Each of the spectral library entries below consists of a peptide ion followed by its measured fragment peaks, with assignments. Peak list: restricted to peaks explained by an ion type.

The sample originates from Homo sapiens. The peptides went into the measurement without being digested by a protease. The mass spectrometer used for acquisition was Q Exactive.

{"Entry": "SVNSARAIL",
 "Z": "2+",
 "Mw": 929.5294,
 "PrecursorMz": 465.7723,
 "moz": [132.10,159.11,187.11,202.08,429.22,472.32,543.36,597.31,615.32,630.39,658.36,686.36,726.43,727.41,744.44],
 "int": [10,50,12,1,1,2,6,3,2,17,2,10,5,9,100],
 "annotation": ["y1","a2","b2","int NS","int NSAR","y4","y5","b6-H2O","b6","y6","a7","b7","y7-H2O","y7-NH3","y7"]}
Estimated probability: 0.99

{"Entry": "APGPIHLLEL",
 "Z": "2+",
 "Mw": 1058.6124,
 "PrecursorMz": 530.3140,
 "moz": [132.10,141.10,155.08,169.10,227.18,243.13,251.15,261.14,348.20,356.22,364.23,365.22,374.23,405.22,408.26,436.26,461.29,493.28,502.28,573.31,574.37,615.36,624.37,658.40,686.40,703.42,771.48,799.48,834.51,873.52,891.53,900.53,910.52,928.53,970.57,988.58],
 "int": [28,36,9,21,6,83,8,12,3,3,4,5,4,10,3,3,5,8,28,28,5,63,22,18,52,11,33,63,13,9,54,3,3,69,14,100],
 "annotation": ["y1","a2","int PG","b2","int LL","y2-H2O","int IH","y2","int PIH","y3-H2O","int IHL","int PGPI","y3","int GPIH","a5","b5","int PIHL","int HLLE","int PGPIH","b6","int PIHLL","int PGPIHL","y5","a7","b7","int PIHLLE","a8","b8","y7","y8-H2O","y8","a9","b9-H2O","b9","y9-H2O","y9"]}
Estimated probability: 0.99

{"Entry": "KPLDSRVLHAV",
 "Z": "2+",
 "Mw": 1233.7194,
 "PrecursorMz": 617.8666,
 "moz": [189.12,209.10,211.15,226.15,321.23,326.18,339.24,391.24,454.26,505.29,550.31,781.47,796.47,892.53,896.49,909.56,1009.58,1018.62,1029.59,1046.61,1089.65,1100.64,1106.63,1117.64],
 "int": [2,1,1,3,2,5,2,1,2,1,2,19,1,1,11,6,16,9,3,35,7,7,100,29],
 "annotation": ["y2","int HA","int PL","b2","b3-H2O","y3","b3","y7(2+)","b4","y9(2+)","b10-H2O(2+)","y7","b7","b8-NH3","y8","b8","y9","a9","b9-NH3","b9","a10","b10-NH3","y10","b10"]}
Estimated probability: 0.99